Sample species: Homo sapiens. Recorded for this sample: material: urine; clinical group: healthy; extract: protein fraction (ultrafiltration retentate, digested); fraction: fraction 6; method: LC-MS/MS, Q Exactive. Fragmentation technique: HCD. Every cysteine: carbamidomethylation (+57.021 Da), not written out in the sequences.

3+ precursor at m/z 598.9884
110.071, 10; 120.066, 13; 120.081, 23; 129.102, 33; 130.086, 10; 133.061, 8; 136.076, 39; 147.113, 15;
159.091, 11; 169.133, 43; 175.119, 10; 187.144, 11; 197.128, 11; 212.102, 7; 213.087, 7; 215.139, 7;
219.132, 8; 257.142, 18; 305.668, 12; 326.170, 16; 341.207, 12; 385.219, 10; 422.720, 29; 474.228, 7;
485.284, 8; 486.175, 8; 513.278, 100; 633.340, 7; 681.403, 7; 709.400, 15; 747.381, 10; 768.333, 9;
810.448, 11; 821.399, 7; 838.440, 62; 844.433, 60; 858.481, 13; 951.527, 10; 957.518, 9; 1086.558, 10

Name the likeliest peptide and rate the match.
1) REVQPVELPNCNLVK [99%]

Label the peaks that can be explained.
b4 at 513.278, b7 at 838.440, y7 at 844.433, int(PV-28) at 169.133, y1-18 at 129.102, y7(2+) at 422.720, b4(2+) at 257.142, int(PVE) at 326.170, b6 at 709.400, y1 at 147.113, b5(2+) at 305.668, int(PV) at 197.128, a7 at 810.448, y9 at 1086.558, b3 at 385.219, y6 at 747.381, y1-17 at 130.086, b8 at 951.527, y8 at 957.518, int(PNCN) at 486.175, a4 at 485.284, a6 at 681.403, y5 at 633.340, int(PN) at 212.102

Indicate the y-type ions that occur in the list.
y1, y5, y6, y7, y8 and y9.

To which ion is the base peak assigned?
That's b4 at m/z 513.278, in other words the first 4 residues (REVQ), charge 1+.